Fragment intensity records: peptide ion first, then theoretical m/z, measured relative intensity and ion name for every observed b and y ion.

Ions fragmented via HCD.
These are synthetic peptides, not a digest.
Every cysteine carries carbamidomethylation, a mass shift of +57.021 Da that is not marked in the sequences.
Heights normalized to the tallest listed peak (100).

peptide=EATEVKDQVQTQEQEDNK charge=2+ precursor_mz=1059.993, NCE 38
mz[147.113] = 19 [y1];
mz[201.087] = 28 [b2];
mz[261.156] = 100 [y2];
mz[302.135] = 39 [b3];
mz[376.183] = 43 [y3];
mz[431.177] = 51 [b4];
mz[505.225] = 38 [y4];
mz[530.246] = 17 [b5];
mz[633.284] = 29 [y5];
mz[762.326] = 35 [y6];
mz[773.368] = 28 [b7];
mz[890.385] = 14 [y7];
mz[901.426] = 24 [b8];
mz[991.433] = 30 [y8];
mz[995.472] = 29 [y17 2+];
mz[1119.491] = 16 [y9];
mz[1218.560] = 20 [y10];
mz[1461.645] = 15 [y12];
mz[1589.740] = 13 [y13]

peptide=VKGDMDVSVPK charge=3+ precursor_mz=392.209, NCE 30
mz[147.113] = 10 [y1];
mz[200.613] = 3 [b4 2+];
mz[228.171] = 5 [b2];
mz[244.166] = 100 [y2];
mz[265.171] = 1 [y5 2+];
mz[266.133] = 1 [b5 2+];
mz[285.192] = 1 [b3];
mz[323.647] = 3 [b6 2+];
mz[343.234] = 7 [y3];
mz[400.219] = 10 [b4];
mz[430.266] = 27 [y4];
mz[529.334] = 7 [y5];
mz[531.260] = 3 [b5];
mz[644.361] = 3 [y6];
mz[646.286] = 30 [b6];
mz[745.355] = 1 [b7];
mz[832.387] = 1 [b8]

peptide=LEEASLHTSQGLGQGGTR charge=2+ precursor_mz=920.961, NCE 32
mz[175.119] = 17 [y1];
mz[243.134] = 27 [b2];
mz[372.177] = 21 [b3];
mz[390.210] = 13 [y4];
mz[443.214] = 7 [b4];
mz[575.290] = 28 [y6];
mz[599.800] = 27 [y12 2+];
mz[656.342] = 14 [y13 2+];
mz[688.374] = 6 [y7];
mz[699.858] = 14 [y14 2+];
mz[726.360] = 12 [b14 2+];
mz[735.376] = 18 [y15 2+];
mz[745.395] = 25 [y8];
mz[780.389] = 20 [b7];
mz[799.898] = 27 [y16 2+];
mz[873.454] = 17 [y9];
mz[881.436] = 17 [b8];
mz[960.486] = 59 [y10];
mz[1061.533] = 100 [y11];
mz[1096.527] = 11 [b10];
mz[1198.592] = 85 [y12];
mz[1266.632] = 7 [b12];
mz[1311.676] = 19 [y13];
mz[1398.708] = 12 [y14];
mz[1451.713] = 8 [b14]

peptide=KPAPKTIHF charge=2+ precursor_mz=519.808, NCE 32
mz[166.086] = 100 [y1];
mz[226.155] = 28 [b2];
mz[297.192] = 21 [b3];
mz[303.145] = 45 [y2];
mz[455.761] = 42 [y8 2+];
mz[517.277] = 10 [y4];
mz[742.425] = 65 [y6];
mz[813.462] = 21 [y7];
mz[910.515] = 61 [y8]

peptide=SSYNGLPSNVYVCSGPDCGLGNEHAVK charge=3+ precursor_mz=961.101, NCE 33
mz[147.113] = 28 [y1];
mz[175.071] = 17 [b2];
mz[246.181] = 17 [y2];
mz[317.218] = 44 [y3];
mz[338.135] = 14 [b3];
mz[454.277] = 50 [y4];
mz[509.199] = 68 [b5];
mz[583.320] = 24 [y5];
mz[648.804] = 20 [y12 2+];
mz[677.314] = 17 [y13 2+];
mz[697.363] = 17 [y6];
mz[720.830] = 16 [y14 2+];
mz[754.384] = 84 [y7];
mz[800.846] = 27 [y15 2+];
mz[867.468] = 18 [y8];
mz[924.490] = 59 [y9];
mz[981.446] = 22 [y18 2+];
mz[1084.520] = 69 [y10];
mz[1130.510] = 100 [y21 2+];
mz[1199.547] = 23 [y11];
mz[1296.600] = 74 [y12];
mz[1353.622] = 69 [y13];
mz[1440.654] = 55 [y14];
mz[1441.642] = 35 [b13];
mz[1600.684] = 89 [y15];
mz[1699.753] = 44 [y16];
mz[1862.816] = 22 [y17]

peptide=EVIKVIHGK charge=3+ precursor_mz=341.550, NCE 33
mz[147.113] = 20 [y1];
mz[171.100] = 12 [y3 2+];
mz[204.134] = 42 [y2];
mz[229.118] = 3 [b2];
mz[277.176] = 4 [y5 2+];
mz[341.193] = 100 [y3];
mz[341.729] = 4 [b6 2+];
mz[397.766] = 4 [y7 2+];
mz[454.277] = 35 [y4];
mz[553.346] = 53 [y5];
mz[681.441] = 25 [y6];
mz[682.450] = 9 [b6]

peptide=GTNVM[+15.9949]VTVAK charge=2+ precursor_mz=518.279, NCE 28
mz[147.113] = 30 [y1];
mz[159.076] = 20 [b2];
mz[218.150] = 28 [y2];
mz[273.119] = 19 [b3];
mz[317.218] = 12 [y3];
mz[372.188] = 7 [b4];
mz[382.223] = 10 [y7 2+];
mz[418.266] = 29 [y4];
mz[439.244] = 16 [y8 2+];
mz[517.334] = 35 [y5];
mz[664.370] = 100 [y6];
mz[763.438] = 43 [y7];
mz[877.481] = 46 [y8];
mz[889.445] = 4 [b9]

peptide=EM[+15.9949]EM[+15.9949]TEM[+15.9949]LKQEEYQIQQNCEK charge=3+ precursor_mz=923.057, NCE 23
mz[147.113] = 8 [y1];
mz[276.155] = 6 [y2];
mz[277.085] = 16 [b2];
mz[436.186] = 12 [y3];
mz[460.219] = 7 [y7 2+];
mz[524.248] = 8 [y8 2+];
mz[550.229] = 28 [y4];
mz[553.163] = 6 [b4];
mz[605.780] = 11 [y9 2+];
mz[650.267] = 6 [b10 2+];
mz[678.288] = 46 [y5];
mz[714.788] = 7 [b11 2+];
mz[779.310] = 9 [b12 2+];
mz[783.254] = 5 [b6];
mz[806.346] = 100 [y6];
mz[860.841] = 10 [b13 2+];
mz[862.899] = 23 [y13 2+];
mz[919.430] = 87 [y7];
mz[919.441] = 87 [y14 2+];
mz[924.870] = 19 [b14 2+];
mz[981.412] = 16 [b15 2+];
mz[992.959] = 13 [y15 2+];
mz[1043.373] = 13 [b8];
mz[1047.489] = 35 [y8];
mz[1057.480] = 17 [y16 2+];
mz[1108.004] = 23 [y17 2+];
mz[1181.522] = 11 [y18 2+];
mz[1210.552] = 33 [y9];
mz[1246.043] = 23 [y19 2+];
mz[1339.595] = 11 [y10];
mz[1468.637] = 5 [y11]

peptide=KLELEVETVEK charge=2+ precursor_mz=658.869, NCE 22
mz[147.113] = 22 [y1];
mz[242.186] = 23 [b2];
mz[276.155] = 32 [y2];
mz[371.229] = 10 [b3];
mz[476.271] = 22 [y4];
mz[484.313] = 9 [b4];
mz[605.314] = 11 [y5];
mz[613.356] = 8 [b5];
mz[704.383] = 20 [y6];
mz[712.424] = 9 [b6];
mz[833.425] = 26 [y7];
mz[841.467] = 8 [b7];
mz[942.514] = 8 [b8];
mz[946.509] = 43 [y8];
mz[1041.583] = 11 [b9];
mz[1075.552] = 63 [y9];
mz[1170.625] = 24 [b10];
mz[1188.636] = 100 [y10]

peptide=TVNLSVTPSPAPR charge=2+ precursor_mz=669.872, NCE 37
mz[175.119] = 3 [y1];
mz[201.123] = 42 [b2];
mz[272.172] = 8 [y2];
mz[312.677] = 2 [y6 2+];
mz[315.166] = 60 [b3];
mz[343.209] = 1 [y3];
mz[363.201] = 1 [y7 2+];
mz[428.250] = 5 [b4];
mz[440.262] = 12 [y4];
mz[515.282] = 3 [b5];
mz[527.294] = 4 [y5];
mz[614.351] = 1 [b6];
mz[624.346] = 81 [y6];
mz[725.394] = 67 [y7];
mz[824.462] = 46 [y8];
mz[911.495] = 100 [y9];
mz[1024.579] = 22 [y10];
mz[1138.621] = 34 [y11]

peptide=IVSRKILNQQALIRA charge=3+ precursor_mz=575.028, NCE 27
mz[213.160] = 22 [b2];
mz[236.666] = 1 [y4 2+];
mz[246.156] = 15 [y2];
mz[300.192] = 2 [b3];
mz[336.214] = 3 [y6 2+];
mz[349.240] = 5 [b6 2+];
mz[359.240] = 19 [y3];
mz[400.243] = 7 [y7 2+];
mz[405.782] = 10 [b7 2+];
mz[456.293] = 3 [b4];
mz[457.264] = 6 [y8 2+];
mz[462.803] = 13 [b8 2+];
mz[472.324] = 40 [y4];
mz[513.806] = 3 [y9 2+];
mz[526.832] = 21 [b9 2+];
mz[543.361] = 100 [y5];
mz[570.348] = 6 [y10 2+];
mz[584.388] = 8 [b5];
mz[590.862] = 28 [b10 2+];
mz[626.380] = 12 [b11 2+];
mz[634.396] = 1 [y11 2+];
mz[671.420] = 65 [y6];
mz[682.922] = 7 [b12 2+];
mz[697.472] = 15 [b6];
mz[712.446] = 5 [y12 2+];
mz[755.962] = 50 [y13 2+];
mz[799.478] = 21 [y7];
mz[805.497] = 21 [y14 2+];
mz[810.556] = 14 [b7];
mz[913.521] = 11 [y8];
mz[924.599] = 8 [b8];
mz[1026.605] = 3 [y9];
mz[1052.657] = 3 [b9]

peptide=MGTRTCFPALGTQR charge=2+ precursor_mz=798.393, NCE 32
mz[175.119] = 94 [y1];
mz[446.218] = 19 [b4];
mz[461.247] = 24 [y4];
mz[742.421] = 100 [y7];
mz[854.365] = 29 [b7];
mz[889.489] = 39 [y8];
mz[1022.455] = 37 [b9];
mz[1049.520] = 48 [y9];
mz[1135.539] = 35 [b10];
mz[1150.567] = 62 [y10];
mz[1192.560] = 23 [b11];
mz[1421.666] = 28 [b13]

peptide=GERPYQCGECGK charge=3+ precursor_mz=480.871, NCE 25
mz[147.113] = 16 [y1];
mz[187.071] = 21 [b2];
mz[204.134] = 7 [y2];
mz[275.618] = 5 [y5 2+];
mz[343.172] = 21 [b3];
mz[355.633] = 23 [y6 2+];
mz[364.165] = 12 [y3];
mz[366.177] = 48 [b6 2+];
mz[419.663] = 7 [y7 2+];
mz[440.225] = 10 [b4];
mz[446.193] = 24 [b7 2+];
mz[493.208] = 10 [y4];
mz[549.721] = 7 [y9 2+];
mz[550.229] = 100 [y5];
mz[603.289] = 49 [b5];
mz[627.771] = 30 [y10 2+];
mz[710.260] = 98 [y6];
mz[731.347] = 34 [b6]

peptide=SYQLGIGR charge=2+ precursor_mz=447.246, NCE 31
mz[175.119] = 12 [y1];
mz[201.627] = 1 [y4 2+];
mz[232.140] = 25 [y2];
mz[251.103] = 25 [b2];
mz[345.224] = 8 [y3];
mz[379.161] = 14 [b3];
mz[402.246] = 100 [y4];
mz[492.245] = 1 [b4];
mz[515.330] = 89 [y5];
mz[643.389] = 84 [y6]